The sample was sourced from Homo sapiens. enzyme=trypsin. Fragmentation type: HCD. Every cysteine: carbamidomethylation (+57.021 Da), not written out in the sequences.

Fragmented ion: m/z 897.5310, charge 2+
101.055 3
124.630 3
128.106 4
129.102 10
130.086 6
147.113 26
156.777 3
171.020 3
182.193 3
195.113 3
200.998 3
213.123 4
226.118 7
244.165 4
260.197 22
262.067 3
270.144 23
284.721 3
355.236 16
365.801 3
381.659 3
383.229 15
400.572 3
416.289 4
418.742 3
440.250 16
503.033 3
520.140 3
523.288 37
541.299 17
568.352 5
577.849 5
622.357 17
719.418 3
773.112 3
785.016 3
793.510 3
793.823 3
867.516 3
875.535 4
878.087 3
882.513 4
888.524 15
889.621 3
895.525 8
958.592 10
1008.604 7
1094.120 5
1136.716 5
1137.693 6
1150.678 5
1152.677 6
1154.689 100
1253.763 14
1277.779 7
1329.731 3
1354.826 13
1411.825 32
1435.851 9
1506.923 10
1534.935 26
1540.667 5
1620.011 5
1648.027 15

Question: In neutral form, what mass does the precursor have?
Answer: Taking the proton mass 1.00728 off the m/z and then multiplying by 2 gives 1793.047 Da.

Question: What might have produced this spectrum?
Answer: {"(ac)-IGGIGTVPVGRVETGVLK": "99%"}

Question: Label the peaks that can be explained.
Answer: a1 = 128.106; y1-H2O = 129.102; y1-NH3 = 130.086; y1 = 147.113; b2-H2O = 195.113; b2 = 213.123; y2 = 260.197; b3 = 270.144; a4 = 355.236; b4 = 383.229; y4 = 416.289; b5 = 440.250; b6-H2O = 523.288; b6 = 541.299; y11^2+ = 577.849; b7-H2O = 622.357; p-H2O^2+ = 888.524; y11 = 1154.689; y12 = 1253.763; y14 = 1411.825

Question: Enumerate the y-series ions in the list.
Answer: y1, y2, y4, y11, y12 and y14.

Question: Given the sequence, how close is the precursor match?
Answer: The error is +3.5 ppm, given a calculated m/z of 897.5278.

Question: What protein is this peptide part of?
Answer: Elongation factor 1-alpha 1 (EEF1A1, P68104), residues 256 to 273; number of other genes with the same peptide: 1.